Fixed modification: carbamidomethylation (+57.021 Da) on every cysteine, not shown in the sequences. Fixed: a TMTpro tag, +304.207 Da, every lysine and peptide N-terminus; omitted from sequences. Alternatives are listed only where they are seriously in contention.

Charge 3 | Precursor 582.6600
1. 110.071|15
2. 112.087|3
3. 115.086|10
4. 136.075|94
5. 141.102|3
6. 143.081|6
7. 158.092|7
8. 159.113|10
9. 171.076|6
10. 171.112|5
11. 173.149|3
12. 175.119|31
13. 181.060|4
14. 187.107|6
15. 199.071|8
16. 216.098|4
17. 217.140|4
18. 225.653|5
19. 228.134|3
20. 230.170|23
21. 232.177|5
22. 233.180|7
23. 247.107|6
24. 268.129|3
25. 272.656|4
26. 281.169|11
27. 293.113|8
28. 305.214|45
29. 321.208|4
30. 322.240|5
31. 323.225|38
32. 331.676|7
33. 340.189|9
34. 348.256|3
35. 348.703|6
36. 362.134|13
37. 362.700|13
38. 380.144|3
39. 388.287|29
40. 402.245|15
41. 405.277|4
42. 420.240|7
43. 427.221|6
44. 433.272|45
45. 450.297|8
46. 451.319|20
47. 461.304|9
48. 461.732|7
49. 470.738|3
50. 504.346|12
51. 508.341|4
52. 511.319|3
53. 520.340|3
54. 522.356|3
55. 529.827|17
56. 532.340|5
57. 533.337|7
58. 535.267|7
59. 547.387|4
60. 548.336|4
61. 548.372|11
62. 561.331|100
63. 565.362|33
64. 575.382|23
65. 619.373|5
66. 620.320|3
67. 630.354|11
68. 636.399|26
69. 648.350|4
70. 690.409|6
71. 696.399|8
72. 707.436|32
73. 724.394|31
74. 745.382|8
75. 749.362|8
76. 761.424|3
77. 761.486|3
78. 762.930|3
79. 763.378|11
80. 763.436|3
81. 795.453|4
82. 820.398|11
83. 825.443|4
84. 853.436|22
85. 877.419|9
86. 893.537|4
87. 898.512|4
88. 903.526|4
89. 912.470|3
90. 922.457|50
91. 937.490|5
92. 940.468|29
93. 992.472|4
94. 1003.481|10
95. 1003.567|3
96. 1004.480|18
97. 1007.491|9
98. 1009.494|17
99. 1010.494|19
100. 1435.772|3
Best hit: QQYESVAAKN (0.99)
Modifications: only the fixed ones; Formula: C64[13C]14H126N16[15N]4O24; Monoisotopic mass: 1744.9605 Da; Precursor error: -1.3 ppm; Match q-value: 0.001; Organism: Homo sapiens; Residues the ladder does not order: K9-N10
Explained peaks: 115.086 (int(AA-CO)), 136.075 (Y immonium), 143.081 (int(AA)), 159.113 (int(SV-CO)), 171.112 (int(VA)), 187.107 (int(SV)), 293.113 (int(YE)), 305.214 (whole tag), 362.134 (int(YES-H2O)), 380.144 (int(YES)), 405.277 (a1), 433.272 (b1), 504.346 (int(AK)), 533.337 (a2), 548.336 (y2-NH3), 561.331 (b2), 565.362 (y2), 575.382 (int(AAK)), 619.373 (y3-NH3), 636.399 (y3), 648.350 (y9-H2O^2+), 690.409 (y4-NH3), 696.399 (a3), 707.436 (y4), 724.394 (b3), 825.443 (a4), 853.436 (b4), 893.537 (y6), 912.470 (a5), 922.457 (b5-H2O), 940.468 (b5)

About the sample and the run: The sample derives from Homo sapiens. Protein digestion was performed with trypsin. Fragment spectra were generated by HCD and measured on Orbitrap Exploris 480.